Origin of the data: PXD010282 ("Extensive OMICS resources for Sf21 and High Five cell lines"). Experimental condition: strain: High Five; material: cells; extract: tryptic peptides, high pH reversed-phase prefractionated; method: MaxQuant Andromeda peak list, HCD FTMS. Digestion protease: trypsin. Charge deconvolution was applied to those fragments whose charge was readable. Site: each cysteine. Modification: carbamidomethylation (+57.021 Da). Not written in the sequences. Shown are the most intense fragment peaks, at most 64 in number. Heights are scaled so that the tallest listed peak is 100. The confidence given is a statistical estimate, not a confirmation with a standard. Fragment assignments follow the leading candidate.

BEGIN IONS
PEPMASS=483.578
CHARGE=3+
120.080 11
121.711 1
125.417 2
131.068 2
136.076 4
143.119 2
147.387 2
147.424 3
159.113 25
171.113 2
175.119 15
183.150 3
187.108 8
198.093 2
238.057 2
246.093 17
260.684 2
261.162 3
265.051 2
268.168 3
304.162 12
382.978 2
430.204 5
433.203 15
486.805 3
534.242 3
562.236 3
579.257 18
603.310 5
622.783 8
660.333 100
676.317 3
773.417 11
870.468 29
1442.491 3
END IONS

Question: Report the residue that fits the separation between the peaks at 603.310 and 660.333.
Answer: The difference is 57.023, which corresponds to glycine (G), residue mass 57.021.

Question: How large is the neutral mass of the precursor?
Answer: Computed: 1447.712 Da. Method: (m/z − 1.00728) × 3.

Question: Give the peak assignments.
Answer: 175.119 is y1, 304.162 is y2, 433.203 is y3, 603.310 is y5, 660.333 is y6, 773.417 is y7, 870.468 is y8, 187.108 is b2, 579.257 is b5, 676.317 is b6, 562.236 is b5-NH3, 159.113 is a2, 143.119 is internal IG-CO, 171.113 is internal IG, 246.093 is internal MN, 268.168 is internal PIG, 120.080 is imm F

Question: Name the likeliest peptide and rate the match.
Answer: SVMNFPIGGIEER, 99%

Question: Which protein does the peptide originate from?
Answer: fumarate hydratase (LOC126910741, A0A9R0ETE5, Spodoptera frugiperda), residues 41 to 53 (not unique: other genes encoding it, 2).

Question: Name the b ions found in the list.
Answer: b2, b5 and b6.